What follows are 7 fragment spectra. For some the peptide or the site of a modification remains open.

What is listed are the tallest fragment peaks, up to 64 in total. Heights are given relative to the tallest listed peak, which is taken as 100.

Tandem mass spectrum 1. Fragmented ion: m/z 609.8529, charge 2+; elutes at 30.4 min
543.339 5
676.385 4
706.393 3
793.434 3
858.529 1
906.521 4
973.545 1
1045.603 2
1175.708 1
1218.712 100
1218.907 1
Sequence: (cam)-VRISYPISAR
Conf.: toss-up, 40%
Measured neutral mass: 1217.691 Da
Marked peaks:
  543.339 y5
  676.385 b5
  706.393 y6
  793.434 y7
  906.521 y8
  973.545 b8
  1045.603 y9-NH3
  1218.712 prec

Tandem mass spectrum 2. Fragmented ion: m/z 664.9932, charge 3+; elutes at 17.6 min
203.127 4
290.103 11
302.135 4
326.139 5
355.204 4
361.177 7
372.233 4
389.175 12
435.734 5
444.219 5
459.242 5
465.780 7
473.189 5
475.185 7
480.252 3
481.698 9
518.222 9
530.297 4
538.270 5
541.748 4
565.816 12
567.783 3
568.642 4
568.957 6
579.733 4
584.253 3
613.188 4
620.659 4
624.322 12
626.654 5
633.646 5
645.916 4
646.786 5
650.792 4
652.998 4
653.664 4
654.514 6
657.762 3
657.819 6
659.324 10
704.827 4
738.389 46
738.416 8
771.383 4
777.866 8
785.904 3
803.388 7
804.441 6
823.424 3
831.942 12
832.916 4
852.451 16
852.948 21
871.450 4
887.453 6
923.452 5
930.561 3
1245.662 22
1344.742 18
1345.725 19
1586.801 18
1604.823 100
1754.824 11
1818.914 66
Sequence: SSDVEMVDAEKSSAK(cam)QPK
Conf.: long shot, 20%
Competing matches: SSDVEMVDAEK(cam)SSAKQPK (long shot, 20%)
These differ only in where the modification sits.
Measured neutral mass: 1991.958 Da
Marked peaks (top candidate):
  290.103 b3
  355.204 y3-NH3
  361.177 a4
  372.233 y3
  389.175 b4
  444.219 int. DAEK
  465.780 y8++
  518.222 b5
  530.297 y9++
  565.816 y10++
  659.324 prec-NH3+++
  738.389 y13++
  852.451 y15++
  852.948 y15++ isotope
  930.561 y8
  1245.662 y11
  1344.742 y12
  1586.801 y14-H2O
  1604.823 y14
  1818.914 y16

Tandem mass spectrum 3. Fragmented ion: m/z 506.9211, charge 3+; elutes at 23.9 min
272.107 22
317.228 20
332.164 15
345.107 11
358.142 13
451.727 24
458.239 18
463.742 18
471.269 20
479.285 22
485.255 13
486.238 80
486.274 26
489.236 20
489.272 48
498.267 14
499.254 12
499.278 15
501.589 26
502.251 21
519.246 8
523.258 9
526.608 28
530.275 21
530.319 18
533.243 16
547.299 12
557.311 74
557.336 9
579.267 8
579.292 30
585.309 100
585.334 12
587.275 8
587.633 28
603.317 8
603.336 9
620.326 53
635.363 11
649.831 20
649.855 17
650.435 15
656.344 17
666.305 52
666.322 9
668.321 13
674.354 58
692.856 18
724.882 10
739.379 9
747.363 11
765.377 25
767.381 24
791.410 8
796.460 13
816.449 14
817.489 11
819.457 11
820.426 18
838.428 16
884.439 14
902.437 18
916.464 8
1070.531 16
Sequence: AREEVPYANGN(deam)GLK
Conf.: very likely, 85%
PTMs: deamidation on N11
Theoretical neutral mass: 1517.7474 Da
Measured neutral mass: 1517.741 Da
Marked peaks:
  332.164 int. PYA
  358.142 int. ANGN(deam)
  458.239 a4
  486.238 b4
  489.272 y5
  557.311 a5
  585.309 b5
  603.317 y6
  674.354 y7
  916.464 b8

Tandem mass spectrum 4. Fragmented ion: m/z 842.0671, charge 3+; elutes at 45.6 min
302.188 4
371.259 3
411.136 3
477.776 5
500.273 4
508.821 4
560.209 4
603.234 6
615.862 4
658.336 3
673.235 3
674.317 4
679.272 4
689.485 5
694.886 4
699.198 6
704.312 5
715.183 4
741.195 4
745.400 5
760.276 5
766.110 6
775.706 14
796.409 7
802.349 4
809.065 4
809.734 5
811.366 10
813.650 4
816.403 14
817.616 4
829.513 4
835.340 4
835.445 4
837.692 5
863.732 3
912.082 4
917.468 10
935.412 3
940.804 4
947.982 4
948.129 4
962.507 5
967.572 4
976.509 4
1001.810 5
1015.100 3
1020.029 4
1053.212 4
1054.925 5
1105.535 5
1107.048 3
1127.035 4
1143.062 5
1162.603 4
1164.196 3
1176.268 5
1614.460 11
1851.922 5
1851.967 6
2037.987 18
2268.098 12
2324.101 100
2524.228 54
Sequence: TVGGGDDAFNTFFSETGAGKH(cam)VPR
Conf.: long shot, 15%
Competing matches: TVGGGDDAFNTFFSETGAGK(cam)HVPR (long shot, 15%); TVGGGDDAFNTFFSE(cam)TGAGKHVPR (long shot, 5%)
These differ only in where the modification sits.
Measured neutral mass: 2523.179 Da
Marked peaks (top candidate):
  745.400 y13++
  802.349 b9-H2O
  917.468 y16-H2O++
  962.507 y9-NH3
  1105.535 y20++
  1127.035 b22++
  1851.922 y16
  2037.987 y18
  2324.101 y22
  2524.228 prec

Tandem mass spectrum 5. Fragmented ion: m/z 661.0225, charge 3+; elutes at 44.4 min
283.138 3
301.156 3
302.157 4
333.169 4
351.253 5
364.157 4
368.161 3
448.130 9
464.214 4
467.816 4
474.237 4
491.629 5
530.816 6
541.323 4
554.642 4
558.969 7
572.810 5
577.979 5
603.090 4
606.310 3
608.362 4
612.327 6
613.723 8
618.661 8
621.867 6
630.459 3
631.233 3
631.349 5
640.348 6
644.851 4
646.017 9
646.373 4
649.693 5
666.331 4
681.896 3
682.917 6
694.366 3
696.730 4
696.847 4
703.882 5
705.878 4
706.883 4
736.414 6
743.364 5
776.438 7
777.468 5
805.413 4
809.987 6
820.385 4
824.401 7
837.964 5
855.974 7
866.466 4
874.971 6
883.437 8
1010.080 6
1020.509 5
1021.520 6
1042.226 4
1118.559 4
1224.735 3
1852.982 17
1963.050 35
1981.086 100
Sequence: KSFEQFGPVK(cam)DIYLPR
Conf.: toss-up, 40%
Measured neutral mass: 1980.046 Da
Marked peaks:
  474.237 b4-H2O
  530.816 y8++
  736.414 y12-H2O++
  776.438 y6
  824.401 b7
  874.971 y14-NH3++
  1852.982 y15
  1981.086 prec

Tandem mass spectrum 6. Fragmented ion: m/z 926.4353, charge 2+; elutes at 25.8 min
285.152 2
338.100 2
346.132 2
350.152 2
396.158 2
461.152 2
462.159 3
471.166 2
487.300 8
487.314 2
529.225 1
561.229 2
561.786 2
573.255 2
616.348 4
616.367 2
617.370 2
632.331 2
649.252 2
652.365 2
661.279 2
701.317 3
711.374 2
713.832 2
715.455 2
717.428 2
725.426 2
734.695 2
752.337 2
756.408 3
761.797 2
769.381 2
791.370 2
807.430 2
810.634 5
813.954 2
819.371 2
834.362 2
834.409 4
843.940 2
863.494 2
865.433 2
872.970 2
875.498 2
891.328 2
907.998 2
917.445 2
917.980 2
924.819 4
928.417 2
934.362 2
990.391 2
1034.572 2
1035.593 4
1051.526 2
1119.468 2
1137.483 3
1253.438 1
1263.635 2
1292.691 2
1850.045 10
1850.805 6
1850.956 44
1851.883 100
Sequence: VSEEDEEATFVEPSKR
Conf.: likely, 65%
Measured neutral mass: 1850.856 Da
Marked peaks:
  487.300 y4
  616.348 y5
  917.445 prec-H2O++
  990.391 b9
  1034.572 y9
  1119.468 b10-H2O

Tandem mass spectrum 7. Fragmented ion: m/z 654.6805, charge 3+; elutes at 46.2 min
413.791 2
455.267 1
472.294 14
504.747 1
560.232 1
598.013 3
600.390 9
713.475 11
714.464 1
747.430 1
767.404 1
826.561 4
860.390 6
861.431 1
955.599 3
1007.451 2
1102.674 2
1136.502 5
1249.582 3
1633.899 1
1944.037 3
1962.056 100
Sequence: (cam)-DRTSIDDFEIIKPISR
Conf.: long shot, 30%
Measured neutral mass: 1961.020 Da
Marked peaks:
  455.267 y4-NH3
  472.294 y4
  600.390 y5
  713.475 y6
  826.561 y7
  860.390 b7
  955.599 y8
  1007.451 b8
  1102.674 y9
  1136.502 b9
  1249.582 b10
  1633.899 y14
  1962.056 prec

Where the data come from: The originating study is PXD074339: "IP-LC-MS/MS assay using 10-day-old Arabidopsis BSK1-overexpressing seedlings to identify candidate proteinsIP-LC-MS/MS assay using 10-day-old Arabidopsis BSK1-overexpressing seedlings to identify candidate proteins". The biological material was derived from Arabidopsis thaliana. Sample details: material: seedlings; time: 10 days; extract: anti-GFP immunoprecipitation. Digestion protease: trypsin. Measured on timsTOF Pro (CID).